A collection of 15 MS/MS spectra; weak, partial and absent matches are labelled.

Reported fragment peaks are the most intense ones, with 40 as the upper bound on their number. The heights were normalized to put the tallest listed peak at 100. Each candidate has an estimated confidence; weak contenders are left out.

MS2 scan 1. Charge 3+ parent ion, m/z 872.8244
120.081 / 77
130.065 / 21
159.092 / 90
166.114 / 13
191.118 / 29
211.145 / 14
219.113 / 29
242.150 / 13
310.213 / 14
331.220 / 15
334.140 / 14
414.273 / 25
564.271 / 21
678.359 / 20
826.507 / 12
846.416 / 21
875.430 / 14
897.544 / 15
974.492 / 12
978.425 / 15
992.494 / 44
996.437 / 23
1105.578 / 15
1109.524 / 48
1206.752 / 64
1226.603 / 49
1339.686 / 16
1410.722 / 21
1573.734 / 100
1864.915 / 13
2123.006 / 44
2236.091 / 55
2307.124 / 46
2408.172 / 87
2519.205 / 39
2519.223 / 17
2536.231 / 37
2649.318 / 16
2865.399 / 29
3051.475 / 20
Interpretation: unassigned

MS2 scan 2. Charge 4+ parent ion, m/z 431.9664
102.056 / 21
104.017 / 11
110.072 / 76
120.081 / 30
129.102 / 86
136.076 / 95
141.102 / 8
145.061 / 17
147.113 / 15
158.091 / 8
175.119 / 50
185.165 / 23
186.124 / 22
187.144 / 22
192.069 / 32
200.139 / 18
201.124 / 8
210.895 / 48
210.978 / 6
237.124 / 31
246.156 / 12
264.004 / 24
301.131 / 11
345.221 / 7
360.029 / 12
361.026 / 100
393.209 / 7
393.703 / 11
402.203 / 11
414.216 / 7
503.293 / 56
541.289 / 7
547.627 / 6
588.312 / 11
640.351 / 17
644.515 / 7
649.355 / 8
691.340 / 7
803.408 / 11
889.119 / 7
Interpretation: SGKEYENLYHSAVAR isolated at M+1
Assignment confidence: 99%
Monoisotopic mass: 1722.8325 Da; Bonds covered: 8 of 14; Species: Bacillus subtilis
Labelled peaks: 136.076 [Imm-Y] | 110.072 [Imm-H] | 503.293 [y5] | 175.119 [y1] | 102.056 [Imm-E] | 640.351 [y6] | 145.061 [b2] | 246.156 [y2] | 393.703 [y7-NH3++] | 803.408 [y7] | 402.203 [b4] | 158.091 [y1-NH3] | 393.209 [y7-H2O++] | 345.221 [y3] | 414.216 [internal LYH]

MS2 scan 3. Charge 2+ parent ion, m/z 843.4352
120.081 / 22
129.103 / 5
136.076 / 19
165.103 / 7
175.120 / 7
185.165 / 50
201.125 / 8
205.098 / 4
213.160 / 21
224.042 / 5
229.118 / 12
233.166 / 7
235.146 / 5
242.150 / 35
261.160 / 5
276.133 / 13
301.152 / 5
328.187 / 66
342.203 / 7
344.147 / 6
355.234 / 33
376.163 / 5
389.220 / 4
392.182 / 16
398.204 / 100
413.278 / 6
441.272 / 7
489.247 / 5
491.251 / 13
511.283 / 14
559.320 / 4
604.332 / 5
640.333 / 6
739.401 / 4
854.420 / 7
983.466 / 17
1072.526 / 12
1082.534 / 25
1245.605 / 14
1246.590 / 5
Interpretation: VIDLYVEDVELPN[Ammonia-loss]GK
Assignment confidence: 75%
Labelled peaks: 398.204 [y4] | 328.187 [b3] | 185.165 [a2] | 1082.534 [y10] | 213.160 [b2] | 136.076 [Imm-Y] | 983.466 [y9] | 392.182 [internal DLY] | 511.283 [y5] | 1245.605 [y11] | 491.251 [internal DLYV] | 229.118 [internal ID] | 201.125 [internal ID-CO] | 441.272 [b4] | 342.203 [internal IDL] | 854.420 [y8] | 413.278 [a4] | 640.333 [y6] | 344.147 [internal VED] | 129.103 [y1-H2O] | 604.332 [b5] | 301.152 [y3] | 739.401 [y7]

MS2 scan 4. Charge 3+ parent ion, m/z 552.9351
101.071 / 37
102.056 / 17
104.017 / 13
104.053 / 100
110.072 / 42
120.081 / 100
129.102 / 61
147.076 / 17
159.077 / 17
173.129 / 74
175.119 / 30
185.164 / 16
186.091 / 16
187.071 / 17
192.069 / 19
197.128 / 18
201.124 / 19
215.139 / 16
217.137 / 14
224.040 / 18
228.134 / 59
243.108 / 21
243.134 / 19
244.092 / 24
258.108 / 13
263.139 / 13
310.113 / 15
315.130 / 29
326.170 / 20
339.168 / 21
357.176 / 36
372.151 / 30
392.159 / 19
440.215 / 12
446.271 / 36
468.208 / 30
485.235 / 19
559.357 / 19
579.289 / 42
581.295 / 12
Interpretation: no reliable match

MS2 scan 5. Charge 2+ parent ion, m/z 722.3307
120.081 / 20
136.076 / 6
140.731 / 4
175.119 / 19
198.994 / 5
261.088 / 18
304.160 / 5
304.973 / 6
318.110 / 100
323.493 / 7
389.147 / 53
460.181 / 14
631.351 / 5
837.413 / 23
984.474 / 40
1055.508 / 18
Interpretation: YN[Ammonia-loss]GAAFDSAFIER
Assignment confidence: 75%
Labelled peaks: 318.110 [b3] | 389.147 [b4] | 984.474 [y8] | 837.413 [y7] | 120.081 [Imm-F] | 175.119 [y1] | 261.088 [b2] | 1055.508 [y9] | 460.181 [b5] | 136.076 [Imm-Y] | 304.160 [y2]

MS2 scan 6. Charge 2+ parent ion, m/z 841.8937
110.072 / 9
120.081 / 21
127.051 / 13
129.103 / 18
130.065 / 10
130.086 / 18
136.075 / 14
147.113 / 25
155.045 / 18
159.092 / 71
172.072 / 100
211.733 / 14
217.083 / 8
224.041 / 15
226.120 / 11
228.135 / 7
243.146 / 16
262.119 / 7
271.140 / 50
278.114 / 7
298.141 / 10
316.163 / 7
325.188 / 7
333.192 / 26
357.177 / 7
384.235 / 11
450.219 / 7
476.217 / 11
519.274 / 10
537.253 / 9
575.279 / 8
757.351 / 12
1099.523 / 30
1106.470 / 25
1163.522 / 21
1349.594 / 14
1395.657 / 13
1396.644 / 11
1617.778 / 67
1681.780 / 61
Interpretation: RQVPASM[Oxidation]FDDWWK isolated at M+1
Assignment confidence: 75%
Labelled peaks: 159.092 [Imm-W] | 1681.780 [parent] | 1099.523 [b10-CH4SO] | 333.192 [y2] | 147.113 [y1] | 1163.522 [b10] | 120.081 [Imm-F] | 129.103 [y1-H2O] | 130.086 [y1-NH3] | 1349.594 [b11] | 384.235 [b3] | 519.274 [y3] | 316.163 [y2-NH3] | 325.188 [internal QVP]

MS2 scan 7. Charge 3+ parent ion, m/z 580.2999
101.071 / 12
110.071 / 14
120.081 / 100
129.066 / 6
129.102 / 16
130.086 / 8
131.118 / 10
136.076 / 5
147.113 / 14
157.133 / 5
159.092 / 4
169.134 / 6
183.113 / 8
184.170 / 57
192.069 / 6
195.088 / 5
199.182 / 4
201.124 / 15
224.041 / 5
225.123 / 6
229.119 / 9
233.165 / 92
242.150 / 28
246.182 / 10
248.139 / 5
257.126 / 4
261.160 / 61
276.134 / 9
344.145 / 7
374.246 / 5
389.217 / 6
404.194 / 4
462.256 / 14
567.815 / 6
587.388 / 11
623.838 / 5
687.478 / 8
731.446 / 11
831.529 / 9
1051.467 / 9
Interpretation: LDDIGHN[Deamidated]GLDLISEVK
Assignment confidence: 80%
Labelled peaks: 129.102 [y1-H2O] | 201.124 [a2] | 147.113 [y1] | 110.071 [Imm-H] | 462.256 [y4] | 246.182 [y2] | 229.119 [b2] | 1051.467 [b10] | 130.086 [y1-NH3] | 344.145 [b3]

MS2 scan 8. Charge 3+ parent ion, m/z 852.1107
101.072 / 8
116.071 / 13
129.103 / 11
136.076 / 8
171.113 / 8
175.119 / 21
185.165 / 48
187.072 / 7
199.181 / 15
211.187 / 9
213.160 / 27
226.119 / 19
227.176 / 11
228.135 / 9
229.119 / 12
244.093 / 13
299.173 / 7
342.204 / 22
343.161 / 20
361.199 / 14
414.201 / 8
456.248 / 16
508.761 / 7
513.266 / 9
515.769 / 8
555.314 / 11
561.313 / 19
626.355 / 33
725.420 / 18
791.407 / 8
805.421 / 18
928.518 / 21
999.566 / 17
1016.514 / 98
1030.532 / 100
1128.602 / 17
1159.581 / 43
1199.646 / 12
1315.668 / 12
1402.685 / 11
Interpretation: VLDGAVAVLDAQSGVEPQTE[Methyl]TVWR
Assignment confidence: 55%
Competing matches: VLDGAVAVLDAQSGVE[Methyl]PQTETVWR (confidence 30%)
Same sequence; the site is what is uncertain.
Species: Bacillus subtilis
Labelled peaks under the best match: 1030.532 [y8] | 185.165 [a2] | 1159.581 [y9] | 626.355 [b7] | 213.160 [b2] | 175.119 [y1] | 343.161 [internal DGAV] | 226.119 [internal PQ] | 561.313 [y4] | 805.421 [y6] | 725.420 [b8] | 456.248 [b5] | 361.199 [y2] | 244.093 [internal DGA] | 1315.668 [y11] | 229.119 [internal LD] | 555.314 [b6] | 1402.685 [y12] | 228.135 [internal GAV] | 101.072 [Imm-Q] | 515.769 [y8++] | 171.113 [internal AV] | 187.072 [internal DA] | 299.173 [internal GAVA]

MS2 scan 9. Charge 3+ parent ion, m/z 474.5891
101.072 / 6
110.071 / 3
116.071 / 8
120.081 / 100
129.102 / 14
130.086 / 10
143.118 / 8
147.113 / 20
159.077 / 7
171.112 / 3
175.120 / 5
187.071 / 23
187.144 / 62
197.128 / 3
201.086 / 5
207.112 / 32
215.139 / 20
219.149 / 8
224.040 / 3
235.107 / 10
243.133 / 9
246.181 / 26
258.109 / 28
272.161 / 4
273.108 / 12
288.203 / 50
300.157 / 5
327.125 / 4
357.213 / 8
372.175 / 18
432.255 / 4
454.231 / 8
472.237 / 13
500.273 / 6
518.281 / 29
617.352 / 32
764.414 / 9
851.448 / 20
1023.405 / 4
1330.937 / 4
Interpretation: TLGEAVSFVE[Methyl]EVK
Assignment confidence: 80%
Competing matches: TLGEAVSFVEE[Methyl]VK (confidence 5%)
Same sequence; the site is what is uncertain.
Species: Bacillus subtilis
Labelled peaks under the best match: 120.081 [Imm-F] | 187.144 [a2] | 207.112 [internal SF-CO] | 617.352 [y5] | 518.281 [y4] | 258.109 [internal GEA] | 246.181 [y2] | 187.071 [internal GE] | 147.113 [y1] | 215.139 [b2] | 851.448 [y7] | 372.175 [internal VE[Methyl]E] | 129.102 [y1-H2O] | 472.237 [b5] | 273.108 [internal E[Methyl]E] | 235.107 [internal SF] | 130.086 [y1-NH3] | 764.414 [y6] | 243.133 [internal VE[Methyl]] | 143.118 [internal LG-CO] | 454.231 [b5-H2O] | 357.213 [y3-H2O] | 159.077 [internal GE-CO] | 500.273 [y4-H2O] | 300.157 [internal LGE] | 201.086 [internal EA] | 272.161 [b3] | 197.128 [b2-H2O] | 171.112 [internal LG]

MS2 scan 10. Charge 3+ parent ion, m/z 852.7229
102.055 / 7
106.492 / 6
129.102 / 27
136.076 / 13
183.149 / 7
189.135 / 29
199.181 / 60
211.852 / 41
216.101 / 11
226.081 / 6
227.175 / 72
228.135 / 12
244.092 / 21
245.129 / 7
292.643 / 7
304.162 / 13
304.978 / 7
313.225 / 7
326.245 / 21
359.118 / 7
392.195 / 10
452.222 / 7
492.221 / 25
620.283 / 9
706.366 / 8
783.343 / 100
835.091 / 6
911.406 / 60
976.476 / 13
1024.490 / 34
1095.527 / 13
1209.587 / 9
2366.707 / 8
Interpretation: ILVMNEDGTMNENALQYQGMDR[Methyl]
Assignment confidence: 75%
Competing matches: ILVMNEDGTMNENALQYQGMD[Methyl]R (confidence 10%)
Same sequence; the site is what is uncertain.
Species: Bacillus subtilis
Labelled peaks under the best match: 783.343 [y6] | 227.175 [b2] | 199.181 [a2] | 911.406 [y7] | 1024.490 [y8] | 189.135 [y1] | 492.221 [y4] | 244.092 [internal NE] | 326.245 [b3] | 304.162 [y2] | 1095.527 [y9] | 136.076 [Imm-Y] | 216.101 [internal NE-CO] | 620.283 [y5] | 359.118 [internal NED] | 102.055 [Imm-E] | 226.081 [internal NE-H2O]

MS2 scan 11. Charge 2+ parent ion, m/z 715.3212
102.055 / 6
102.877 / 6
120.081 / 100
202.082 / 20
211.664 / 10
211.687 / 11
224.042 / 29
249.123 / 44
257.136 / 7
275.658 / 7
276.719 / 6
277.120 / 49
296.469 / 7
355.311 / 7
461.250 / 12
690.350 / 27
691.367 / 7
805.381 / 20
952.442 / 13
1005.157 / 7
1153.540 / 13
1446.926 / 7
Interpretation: FESNFN[Deamidated]TQATNR
Assignment confidence: 90%
Monoisotopic mass: 1428.6270 Da; Precursor mass error: +0.6 ppm; Bonds covered: 5 of 11; Species: Gallus gallus
Labelled peaks: 120.081 [Imm-F] | 277.120 [b2] | 249.123 [a2] | 690.350 [y6] | 202.082 [internal SN] | 805.381 [y7] | 952.442 [y8] | 1153.540 [y10] | 461.250 [y4] | 102.055 [Imm-E]

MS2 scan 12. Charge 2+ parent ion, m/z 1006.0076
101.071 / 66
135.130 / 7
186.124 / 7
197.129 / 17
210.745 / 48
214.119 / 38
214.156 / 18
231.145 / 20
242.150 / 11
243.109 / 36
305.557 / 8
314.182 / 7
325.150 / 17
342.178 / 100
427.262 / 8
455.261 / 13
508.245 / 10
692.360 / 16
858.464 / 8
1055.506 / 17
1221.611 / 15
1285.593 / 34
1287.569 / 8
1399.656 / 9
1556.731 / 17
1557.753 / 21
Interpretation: VNQIGTLTETFDAIE[Methyl]M[Oxidation]AK
Assignment confidence: 40%
Labelled peaks: 342.178 [b3] | 101.071 [Imm-Q] | 214.119 [b2] | 243.109 [internal NQ] | 1285.593 [y11] | 214.156 [internal QI-CO] | 1055.506 [y9] | 1556.731 [y14] | 325.150 [b3-NH3] | 692.360 [y6] | 455.261 [b4] | 242.150 [internal QI] | 508.245 [y4] | 186.124 [a2] | 314.182 [a3]

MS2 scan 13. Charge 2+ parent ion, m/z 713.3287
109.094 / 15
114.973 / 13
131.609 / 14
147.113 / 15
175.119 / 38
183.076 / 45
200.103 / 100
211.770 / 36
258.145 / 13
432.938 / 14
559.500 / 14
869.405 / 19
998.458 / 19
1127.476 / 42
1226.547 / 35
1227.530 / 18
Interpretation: AQVEETTSE[Methyl]FDR
Assignment confidence: 25%
Competing matches: AQVEETTSEFD[Methyl]R (confidence 10%)
Same sequence; the site is what is uncertain.
Labelled peaks under the best match: 200.103 [b2] | 183.076 [b2-NH3] | 1127.476 [y9] | 175.119 [y1] | 1226.547 [y10] | 998.458 [y8] | 869.405 [y7]

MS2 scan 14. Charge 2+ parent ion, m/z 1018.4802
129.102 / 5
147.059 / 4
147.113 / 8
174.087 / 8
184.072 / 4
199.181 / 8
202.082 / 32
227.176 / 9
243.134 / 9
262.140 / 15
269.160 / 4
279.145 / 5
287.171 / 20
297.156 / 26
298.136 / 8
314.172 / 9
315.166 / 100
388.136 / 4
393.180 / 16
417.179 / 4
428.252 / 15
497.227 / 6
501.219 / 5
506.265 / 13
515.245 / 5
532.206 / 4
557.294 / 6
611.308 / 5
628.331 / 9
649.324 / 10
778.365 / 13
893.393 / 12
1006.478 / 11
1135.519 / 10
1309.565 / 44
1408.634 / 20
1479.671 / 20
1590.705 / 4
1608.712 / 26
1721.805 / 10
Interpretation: NSLIEAVC[+71.0371]ELDEE[+14.0157]LMDK
Assignment confidence: 35%
Labelled peaks: 315.166 [b3] | 1309.565 [y10] | 202.082 [b2] | 297.156 [b3-H2O] | 1608.712 [y13] | 1479.671 [y12] | 1408.634 [y11] | 287.171 [a3] | 393.180 [y3] | 262.140 [y2] | 428.252 [b4] | 506.265 [y4] | 778.365 [y6] | 893.393 [y7] | 1006.478 [y8] | 1135.519 [y9] | 1721.805 [y14] | 649.324 [y5] | 243.134 [internal IE] | 227.176 [internal LI] | 628.331 [b6] | 314.172 [internal IEA] | 147.113 [y1] | 174.087 [a2] | 199.181 [internal LI-CO] | 298.136 [b3-NH3] | 557.294 [b5] | 611.308 [b6-NH3] | 501.219 [internal LDEE[+14.0157]] | 129.102 [y1-H2O] | 532.206 [internal C[+71.0371]ELD] | 388.136 [internal DEE[+14.0157]] | 184.072 [b2-H2O] | 1590.705 [y13-H2O] | 417.179 [internal C[+71.0371]EL]

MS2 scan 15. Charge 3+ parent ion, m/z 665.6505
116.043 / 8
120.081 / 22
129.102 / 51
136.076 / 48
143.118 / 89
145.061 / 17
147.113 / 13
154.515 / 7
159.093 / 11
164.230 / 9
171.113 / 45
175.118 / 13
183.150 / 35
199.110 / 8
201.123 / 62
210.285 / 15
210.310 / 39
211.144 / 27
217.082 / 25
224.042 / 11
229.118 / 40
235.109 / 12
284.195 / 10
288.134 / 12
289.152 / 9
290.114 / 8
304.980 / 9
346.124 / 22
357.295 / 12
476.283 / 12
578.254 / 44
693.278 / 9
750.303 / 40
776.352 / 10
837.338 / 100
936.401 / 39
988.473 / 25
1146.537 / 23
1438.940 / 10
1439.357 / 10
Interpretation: GILGYSEEPLVSGDYN[Ammonia-loss]GNK
Assignment confidence: 35%
Competing matches: GILGYSEEPLVSGDYNGN[Ammonia-loss]K (confidence 35%)
Same sequence; the site is what is uncertain.
Labelled peaks under the best match: 837.338 [y8] | 143.118 [a2] | 129.102 [y1-H2O] | 136.076 [Imm-Y] | 171.113 [b2] | 578.254 [y5] | 750.303 [y7] | 936.401 [y9] | 183.150 [internal PL-CO] | 211.144 [internal PL] | 217.082 [internal SE] | 1146.537 [y11] | 346.124 [internal SEE] | 145.061 [internal SG] | 147.113 [y1] | 284.195 [b3] | 693.278 [y6]

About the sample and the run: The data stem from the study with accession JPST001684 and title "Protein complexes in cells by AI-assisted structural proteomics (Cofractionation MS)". Biological source: Bacillus subtilis subsp. subtilis str. 168. Proteolysis was carried out with trypsin. Which instrument? Q Exactive.